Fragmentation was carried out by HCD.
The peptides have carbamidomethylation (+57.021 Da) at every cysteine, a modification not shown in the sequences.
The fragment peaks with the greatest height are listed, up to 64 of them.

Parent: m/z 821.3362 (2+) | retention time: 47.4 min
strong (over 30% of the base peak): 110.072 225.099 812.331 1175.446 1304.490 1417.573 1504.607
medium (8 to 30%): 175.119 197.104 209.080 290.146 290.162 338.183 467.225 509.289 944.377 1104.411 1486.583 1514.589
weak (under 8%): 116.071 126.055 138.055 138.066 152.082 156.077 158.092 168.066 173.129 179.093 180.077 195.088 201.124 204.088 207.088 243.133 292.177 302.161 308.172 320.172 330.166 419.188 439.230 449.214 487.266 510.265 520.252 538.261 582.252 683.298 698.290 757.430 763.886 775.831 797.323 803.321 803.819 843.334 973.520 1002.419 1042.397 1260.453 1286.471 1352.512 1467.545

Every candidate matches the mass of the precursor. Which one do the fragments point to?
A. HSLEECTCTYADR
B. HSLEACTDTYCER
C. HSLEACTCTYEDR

(C)

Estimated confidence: 99%
Ion assignments: 110.072 (imm(H)); 158.092 (y1-17); 173.129 (internal SL-28); 175.119 (y1); 197.104 (a2); 201.124 (internal SL); 207.088 (b2-18); 225.099 (b2); 243.133 (internal LE); 290.146 (y2); 320.172 (b3-18); 330.166 (internal SLE); 338.183 (b3); 419.188 (y3); 439.230 (a4); 449.214 (b4-18); 467.225 (b4); 510.265 (a5); 520.252 (b5-18); 538.261 (b5); 582.252 (y4); 683.298 (y5); 698.290 (b6); 812.331 (prec-18^2+); 843.334 (y6); 944.377 (y7); 1042.397 (b9-18); 1104.411 (y8); 1175.446 (y9); 1286.471 (y10-18); 1304.490 (y10); 1352.512 (b11); 1417.573 (y11); 1467.545 (b12); 1486.583 (y12-18); 1504.607 (y12)